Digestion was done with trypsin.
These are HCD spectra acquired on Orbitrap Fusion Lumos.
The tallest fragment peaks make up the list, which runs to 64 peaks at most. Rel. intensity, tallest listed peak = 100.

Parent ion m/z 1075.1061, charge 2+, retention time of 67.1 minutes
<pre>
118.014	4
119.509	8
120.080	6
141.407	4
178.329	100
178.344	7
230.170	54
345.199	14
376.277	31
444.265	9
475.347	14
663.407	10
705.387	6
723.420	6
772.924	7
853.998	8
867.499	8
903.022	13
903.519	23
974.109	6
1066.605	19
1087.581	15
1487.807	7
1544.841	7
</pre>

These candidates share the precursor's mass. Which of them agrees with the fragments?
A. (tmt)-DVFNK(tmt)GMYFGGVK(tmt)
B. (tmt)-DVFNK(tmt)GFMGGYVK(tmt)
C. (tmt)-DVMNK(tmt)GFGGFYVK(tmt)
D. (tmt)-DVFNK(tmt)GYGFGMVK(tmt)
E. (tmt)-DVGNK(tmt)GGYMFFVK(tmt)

(tmt)-DVFNK(tmt)GYGFGMVK(tmt), candidate D.

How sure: firm, 99%
Identified fragments:
m/z 120.080: imm F
m/z 230.170: cleaved tag
m/z 345.199: b1
m/z 376.277: y1
m/z 444.265: b2
m/z 475.347: y2
m/z 663.407: y4
m/z 705.387: b4
m/z 867.499: y6
m/z 903.022: y12(2+)
m/z 903.519: y12(2+) isotope
m/z 1066.605: parent-NH3(2+)
m/z 1087.581: y8